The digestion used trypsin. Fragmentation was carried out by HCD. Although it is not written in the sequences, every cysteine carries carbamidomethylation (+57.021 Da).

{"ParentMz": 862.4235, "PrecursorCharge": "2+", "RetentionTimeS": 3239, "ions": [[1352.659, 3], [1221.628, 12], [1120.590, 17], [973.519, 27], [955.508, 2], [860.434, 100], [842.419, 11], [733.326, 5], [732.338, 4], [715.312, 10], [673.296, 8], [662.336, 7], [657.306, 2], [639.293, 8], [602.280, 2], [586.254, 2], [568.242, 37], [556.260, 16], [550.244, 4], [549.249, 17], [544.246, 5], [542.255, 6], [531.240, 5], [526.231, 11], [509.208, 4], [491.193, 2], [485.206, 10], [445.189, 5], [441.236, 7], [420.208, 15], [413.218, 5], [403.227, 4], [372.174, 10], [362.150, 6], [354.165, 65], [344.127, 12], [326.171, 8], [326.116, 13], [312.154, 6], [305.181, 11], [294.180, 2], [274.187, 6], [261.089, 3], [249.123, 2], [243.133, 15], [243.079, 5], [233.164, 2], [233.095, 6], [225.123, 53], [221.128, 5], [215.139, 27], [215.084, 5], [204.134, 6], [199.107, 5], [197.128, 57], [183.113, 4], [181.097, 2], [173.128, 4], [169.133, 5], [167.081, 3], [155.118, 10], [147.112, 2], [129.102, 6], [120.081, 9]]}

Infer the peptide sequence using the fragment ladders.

Precursor at m/z 862.4235 and 2+, hence neutral mass 1722.832 Da.

y series, reading in from the C-terminus, initial value water plus a proton (19.018):
y1 147.112: +128.094 = K
y2 204.134: +57.022 = G
y3 305.181: +101.047 = T
y4 420.208: +115.027 = D
y5 549.249: +129.041 = E
y6 662.336: +113.087 = L/I
y8 860.434: +198.098 = perhaps P + T (order unknown)
y9 973.519: +113.085 = L/I
y10 1120.590: +147.071 = F
y11 1221.628: +101.038 = T
y12 1352.659: +131.031 = M
Difference between MH+ and the last y ion: 371.18 = unidentified residues

Reading from the N-terminal end, the b series starts at a proton (1.007):
b2 243.133: +242.126 = perhaps E + L/I, or K + N (order unknown)
b3 372.174: +129.041 = E

Partial sequence: [gap 242.126]EMTFL[gap 198.098]LEDTGK. Mass does not tell L from I, so L stands for either.

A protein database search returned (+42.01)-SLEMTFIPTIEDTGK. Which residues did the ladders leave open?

Gap 242.126 -> (+42.01)-SL (242.127)
Gap 198.098 -> PT (198.100)
Total: 1722.839 Da calculated, 1722.832 Da from the precursor.

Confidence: 99%
Peak labels: 860.434: y8 | 354.165: b3-H2O | 225.123: b2-H2O | 973.519: y9 | 215.139: a2 | 1120.590: y10 | 549.249: y5 | 556.260: PTIED internal | 243.133: b2 | 420.208: y4 | 1221.628: y11 | 842.419: y8-H2O | 305.181: y3 | 485.206: b4-H2O | 372.174: b3 | 120.081: Imm-F | 441.236: PTIE internal | 662.336: y6 | 129.102: y1-H2O | 233.095: MT internal | 204.134: y2 | 221.128: TF-CO internal | 243.079: EM-H2O internal | 531.240: y5-H2O | 733.326: b6-H2O | 199.107: PT internal | 215.084: MT-H2O internal | 509.208: EMTF internal | 261.089: EM internal | 1352.659: y12 | 181.097: PT-H2O internal | 147.112: y1 | 249.123: TF internal | 586.254: b5-H2O | 657.306: PTIEDT internal | 955.508: y9-H2O